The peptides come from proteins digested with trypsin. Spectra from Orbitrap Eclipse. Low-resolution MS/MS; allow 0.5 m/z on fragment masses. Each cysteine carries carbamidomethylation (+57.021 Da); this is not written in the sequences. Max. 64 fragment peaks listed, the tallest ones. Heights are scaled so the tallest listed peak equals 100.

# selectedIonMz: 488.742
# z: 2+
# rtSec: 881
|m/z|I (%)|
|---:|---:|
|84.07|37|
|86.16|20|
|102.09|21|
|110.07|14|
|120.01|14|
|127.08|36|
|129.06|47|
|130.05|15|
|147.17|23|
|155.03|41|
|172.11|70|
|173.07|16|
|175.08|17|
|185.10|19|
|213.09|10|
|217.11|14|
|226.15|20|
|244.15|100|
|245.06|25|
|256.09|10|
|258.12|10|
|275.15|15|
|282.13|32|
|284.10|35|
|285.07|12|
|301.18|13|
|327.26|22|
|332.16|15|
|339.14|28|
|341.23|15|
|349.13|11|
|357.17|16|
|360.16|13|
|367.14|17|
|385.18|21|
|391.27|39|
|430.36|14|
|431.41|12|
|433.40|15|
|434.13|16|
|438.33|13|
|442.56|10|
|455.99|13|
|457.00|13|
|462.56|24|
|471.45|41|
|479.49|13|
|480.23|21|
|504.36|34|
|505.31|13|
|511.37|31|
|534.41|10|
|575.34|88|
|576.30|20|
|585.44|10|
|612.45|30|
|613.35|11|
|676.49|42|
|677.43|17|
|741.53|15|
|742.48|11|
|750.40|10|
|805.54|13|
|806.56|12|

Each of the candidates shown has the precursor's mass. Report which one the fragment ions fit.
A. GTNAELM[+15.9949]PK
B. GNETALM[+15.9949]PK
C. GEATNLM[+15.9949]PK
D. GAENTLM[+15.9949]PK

B, which is GNETALM[+15.9949]PK. Matched fragment ions of the b and y series: 4 for A, 10 for B, 6 for C and 7 for D.

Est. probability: 99%
Matched peaks:
147.17 → y_1+ +K
244.15 → y_2+ +P
391.27 → y_3+ +M[+15.9949]
504.36 → y_4+ +L
575.34 → y_5+ +A
676.49 → y_6+ +T
805.54 → y_7+ +E
172.11 → b_2+ +GN
301.18 → b_3+ +E
129.06 → y_1-H2O+
155.03 → b_2-NH3+
284.10 → b_3-NH3+
385.18 → b_4-NH3+
86.16 → imm L/I
505.31 → y_4+ M+1
576.30 → y_5+ M+1
677.43 → y_6+ M+1